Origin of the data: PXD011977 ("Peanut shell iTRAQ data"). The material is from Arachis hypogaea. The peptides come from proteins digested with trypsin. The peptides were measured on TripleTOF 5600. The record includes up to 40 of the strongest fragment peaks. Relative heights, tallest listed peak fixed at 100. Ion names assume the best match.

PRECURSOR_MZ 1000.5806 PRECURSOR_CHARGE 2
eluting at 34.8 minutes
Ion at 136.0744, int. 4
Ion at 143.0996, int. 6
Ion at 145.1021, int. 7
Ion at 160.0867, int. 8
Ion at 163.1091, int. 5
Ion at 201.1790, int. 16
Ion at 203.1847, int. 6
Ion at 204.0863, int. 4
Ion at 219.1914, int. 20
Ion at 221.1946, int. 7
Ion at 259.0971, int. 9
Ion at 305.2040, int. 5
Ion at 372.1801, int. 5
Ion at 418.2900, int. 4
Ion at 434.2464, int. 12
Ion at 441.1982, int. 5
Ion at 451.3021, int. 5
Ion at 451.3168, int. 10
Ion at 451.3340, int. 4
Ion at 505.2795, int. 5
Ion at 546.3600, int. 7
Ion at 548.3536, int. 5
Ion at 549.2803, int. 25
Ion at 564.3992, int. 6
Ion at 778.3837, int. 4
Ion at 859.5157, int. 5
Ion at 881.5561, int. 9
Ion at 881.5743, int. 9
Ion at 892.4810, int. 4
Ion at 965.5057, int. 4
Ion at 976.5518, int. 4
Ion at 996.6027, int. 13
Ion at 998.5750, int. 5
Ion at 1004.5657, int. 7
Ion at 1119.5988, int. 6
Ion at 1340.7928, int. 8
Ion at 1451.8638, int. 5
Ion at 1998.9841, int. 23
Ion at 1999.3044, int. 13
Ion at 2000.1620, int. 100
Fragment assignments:
mz,ion
451.3168,y1+
564.3992,y2+
881.5743,y5+
996.6027,y6+
1451.8638,y11+
549.2803,b2+
778.3837,b5+
1004.5657,b7+
1119.5988,b8+
Best hit: (itraq8)-EN(deam)GATIIN(deam)GLFLK(itraq8) - 99%
Mods: an iTRAQ 8-plex tag on the N-terminus, deamidation on N2, deamidation on N8 and an iTRAQ 8-plex tag on K13
Formula: C77[13C]14H150N20[15N]2O27
Calculated monoisotopic mass: 1999.1451 Da
Intensity explained: 21%
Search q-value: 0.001
Measured neutral mass: 1999.147 Da
Stretches of unproven order: E1-N2, G3-T5, G9-F11